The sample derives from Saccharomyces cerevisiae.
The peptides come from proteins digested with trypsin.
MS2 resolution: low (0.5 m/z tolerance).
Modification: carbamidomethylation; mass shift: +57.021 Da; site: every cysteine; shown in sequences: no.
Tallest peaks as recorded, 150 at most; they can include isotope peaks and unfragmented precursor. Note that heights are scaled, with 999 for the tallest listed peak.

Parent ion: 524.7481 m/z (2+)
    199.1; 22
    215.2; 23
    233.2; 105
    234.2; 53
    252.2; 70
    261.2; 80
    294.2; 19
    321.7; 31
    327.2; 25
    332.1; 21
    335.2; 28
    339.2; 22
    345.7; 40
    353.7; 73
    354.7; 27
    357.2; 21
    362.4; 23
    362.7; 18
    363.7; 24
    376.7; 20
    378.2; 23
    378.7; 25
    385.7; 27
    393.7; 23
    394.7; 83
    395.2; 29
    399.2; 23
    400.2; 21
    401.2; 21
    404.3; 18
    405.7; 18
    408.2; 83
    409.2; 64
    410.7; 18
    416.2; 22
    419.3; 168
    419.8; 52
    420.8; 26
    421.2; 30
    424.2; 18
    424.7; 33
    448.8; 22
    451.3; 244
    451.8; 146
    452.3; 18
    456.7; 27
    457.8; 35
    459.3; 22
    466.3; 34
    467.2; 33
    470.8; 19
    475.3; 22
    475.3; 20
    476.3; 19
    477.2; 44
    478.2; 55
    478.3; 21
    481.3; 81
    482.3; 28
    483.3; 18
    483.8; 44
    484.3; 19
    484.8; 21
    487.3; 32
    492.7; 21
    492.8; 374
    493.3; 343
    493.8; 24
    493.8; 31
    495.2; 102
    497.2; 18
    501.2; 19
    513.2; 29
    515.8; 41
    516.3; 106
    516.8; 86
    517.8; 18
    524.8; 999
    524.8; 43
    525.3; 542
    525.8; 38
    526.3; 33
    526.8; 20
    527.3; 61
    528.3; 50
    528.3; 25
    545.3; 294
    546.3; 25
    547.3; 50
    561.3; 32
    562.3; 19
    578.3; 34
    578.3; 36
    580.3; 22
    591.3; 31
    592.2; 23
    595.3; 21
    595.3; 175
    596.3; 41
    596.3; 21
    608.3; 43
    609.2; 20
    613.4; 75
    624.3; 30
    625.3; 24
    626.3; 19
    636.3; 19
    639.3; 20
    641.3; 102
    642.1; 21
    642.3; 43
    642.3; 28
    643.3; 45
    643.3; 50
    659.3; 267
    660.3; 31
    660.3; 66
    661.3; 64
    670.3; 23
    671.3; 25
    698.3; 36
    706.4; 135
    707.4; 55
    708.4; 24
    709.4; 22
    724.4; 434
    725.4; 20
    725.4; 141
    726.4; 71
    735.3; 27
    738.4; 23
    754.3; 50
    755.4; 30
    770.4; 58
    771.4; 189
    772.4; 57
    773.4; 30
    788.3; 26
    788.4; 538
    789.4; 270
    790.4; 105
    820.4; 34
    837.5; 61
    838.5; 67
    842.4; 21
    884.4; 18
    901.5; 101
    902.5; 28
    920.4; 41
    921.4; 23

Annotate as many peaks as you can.
| m/z | ion |
|---|---|
| 294.2 | y2 |
| 408.2 | y3 |
| 545.3 | y4 |
| 659.3 | y5 |
| 788.4 | y6 |
| 394.7 | y6++ |
| 901.5 | y7 |
| 451.3 | y7++ |
| 261.2 | b2 |
| 641.3 | b5 |
| 770.4 | y6-H2O |
| 771.4 | y6-NH3 |
| 487.3 | b4-NH3 |
| 624.3 | b5-NH3 |
| 738.4 | b6-NH3 |
| 233.2 | a2 |
| 613.4 | a5 |
| 546.3 | y4 M+1 |
| 660.3 | y5 M+1 |
| 772.4 | y6-NH3 M+1 |
| 789.4 | y6 M+1 |

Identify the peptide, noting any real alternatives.
FLENHNM[+15.9949]K (prob. 99%)

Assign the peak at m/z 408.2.
That's y3 at m/z 408.2, in other words the last 3 residues (NMK), charge 1+.

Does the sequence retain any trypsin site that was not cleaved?
Count: 0.

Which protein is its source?
Vacuolar membrane protein PEP3 (PEP3, P27801), residues 781 to 788.

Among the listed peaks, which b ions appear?
b2 and b5.